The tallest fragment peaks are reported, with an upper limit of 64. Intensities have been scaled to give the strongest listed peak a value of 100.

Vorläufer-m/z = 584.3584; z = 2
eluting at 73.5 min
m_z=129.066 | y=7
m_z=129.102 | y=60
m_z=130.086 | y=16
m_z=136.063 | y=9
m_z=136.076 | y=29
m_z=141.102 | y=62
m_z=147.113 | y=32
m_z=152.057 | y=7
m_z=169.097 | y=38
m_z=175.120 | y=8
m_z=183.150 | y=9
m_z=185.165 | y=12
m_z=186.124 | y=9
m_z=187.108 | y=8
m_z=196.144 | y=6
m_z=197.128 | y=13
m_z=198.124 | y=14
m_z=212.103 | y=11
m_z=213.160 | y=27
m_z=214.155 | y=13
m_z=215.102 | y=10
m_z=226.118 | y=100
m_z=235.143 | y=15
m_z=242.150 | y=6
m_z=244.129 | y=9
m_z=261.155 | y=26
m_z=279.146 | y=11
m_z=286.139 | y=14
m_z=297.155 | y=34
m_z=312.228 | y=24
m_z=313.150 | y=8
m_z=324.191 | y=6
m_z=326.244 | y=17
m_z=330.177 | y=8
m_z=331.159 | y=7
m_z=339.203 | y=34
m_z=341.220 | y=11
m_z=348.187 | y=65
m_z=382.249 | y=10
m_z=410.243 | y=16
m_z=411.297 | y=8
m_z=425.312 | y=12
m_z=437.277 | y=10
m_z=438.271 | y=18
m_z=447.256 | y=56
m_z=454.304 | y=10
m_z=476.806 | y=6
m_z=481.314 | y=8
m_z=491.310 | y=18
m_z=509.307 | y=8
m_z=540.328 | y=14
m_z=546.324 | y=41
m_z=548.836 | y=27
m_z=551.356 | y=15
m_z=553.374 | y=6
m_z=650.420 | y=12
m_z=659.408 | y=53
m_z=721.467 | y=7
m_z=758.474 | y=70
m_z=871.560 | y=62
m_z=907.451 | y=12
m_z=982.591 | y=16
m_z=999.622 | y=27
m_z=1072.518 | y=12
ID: APQIVLVVSNK
How sure: 99%
PTMs: none
Molecular formula: C53H94N14O15
Calculated monoisotopic mass: 1166.7023 Da
Precursor mass error: -0.1 ppm
Explained intensity: 84%
Bond coverage: 10 of 10
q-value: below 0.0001
Organism: Cupriavidus metallidurans
Stretches of unproven order: none
Peak annotations: internal-PQ (226.12); y7 (758.47); y3 (348.19); a2 (141.10); y8 (871.56); y1-H2O (129.10); y4 (447.26); y6 (659.41); y5 (546.32); b2 (169.10); internal-PQI (339.20); b3 (297.16); y1 (147.11); internal-IV (213.16); y10++ (548.84); y9 (999.62); y2 (261.16); internal-VLV (312.23); internal-PQIV (438.27); y9-H2O++ (491.31); internal-IVL (326.24); y1-NH3 (130.09); b4 (410.24); y9-NH3 (982.59); internal-PQIVL (551.36); internal-PQ-CO (198.12); y10-NH3++ (540.33); internal-QI-CO (214.16); internal-IVLV (425.31); internal-IV-CO (185.17); internal-PQIVLV (650.42); b3-H2O (279.15); internal-QIV (341.22); internal-QIVL (454.30); y2-NH3 (244.13); internal-VLVV (411.30); a5 (481.31); internal-VS (187.11); y3-H2O (330.18); b5 (509.31); b7 (721.47); y3-NH3 (331.16); internal-QI (242.15)

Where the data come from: Derived from Cupriavidus metallidurans CH34. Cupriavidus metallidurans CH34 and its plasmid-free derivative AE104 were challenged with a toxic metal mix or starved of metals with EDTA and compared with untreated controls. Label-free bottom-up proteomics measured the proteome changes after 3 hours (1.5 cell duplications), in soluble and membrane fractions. Experimental condition: medium: Tris-buffered mineral salt medium with sodium gluconate. Enzymatic digestion was performed using trypsin. Instrument = Orbitrap Exploris 480; fragmentation = HCD.